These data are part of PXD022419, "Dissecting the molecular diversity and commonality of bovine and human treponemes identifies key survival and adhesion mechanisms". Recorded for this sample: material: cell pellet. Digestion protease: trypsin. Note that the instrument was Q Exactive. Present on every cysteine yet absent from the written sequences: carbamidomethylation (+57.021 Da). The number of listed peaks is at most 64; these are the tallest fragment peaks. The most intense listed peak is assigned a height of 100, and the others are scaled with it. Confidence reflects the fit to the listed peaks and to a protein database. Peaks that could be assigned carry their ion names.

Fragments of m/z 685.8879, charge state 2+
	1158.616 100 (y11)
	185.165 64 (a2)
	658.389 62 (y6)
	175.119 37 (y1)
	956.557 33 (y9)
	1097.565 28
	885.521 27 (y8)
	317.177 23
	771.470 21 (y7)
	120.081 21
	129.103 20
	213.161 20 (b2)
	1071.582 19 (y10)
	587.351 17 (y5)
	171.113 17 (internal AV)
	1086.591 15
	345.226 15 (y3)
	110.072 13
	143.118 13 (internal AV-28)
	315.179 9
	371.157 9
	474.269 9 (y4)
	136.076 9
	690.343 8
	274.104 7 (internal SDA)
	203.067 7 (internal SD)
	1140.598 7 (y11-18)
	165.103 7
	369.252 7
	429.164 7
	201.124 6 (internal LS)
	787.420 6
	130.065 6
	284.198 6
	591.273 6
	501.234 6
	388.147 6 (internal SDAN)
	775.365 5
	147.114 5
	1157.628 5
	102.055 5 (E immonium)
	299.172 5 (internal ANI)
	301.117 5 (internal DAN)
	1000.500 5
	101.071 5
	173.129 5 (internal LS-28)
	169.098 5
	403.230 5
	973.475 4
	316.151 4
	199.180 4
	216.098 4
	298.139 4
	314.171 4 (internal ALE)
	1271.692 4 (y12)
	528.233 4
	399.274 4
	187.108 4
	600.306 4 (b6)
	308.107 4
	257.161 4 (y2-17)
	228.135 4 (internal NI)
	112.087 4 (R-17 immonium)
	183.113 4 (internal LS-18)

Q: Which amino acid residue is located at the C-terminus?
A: Arginine [R].

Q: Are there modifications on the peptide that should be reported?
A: No reportable modification.

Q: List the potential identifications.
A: VLSDANIALEAVR (almost certain)
Looks chimeric with: VSESLSLKLPPNVVEESAR (3+), giving b2 187.108, b3 316.151, y5 591.273, y6 690.343, y10 1097.565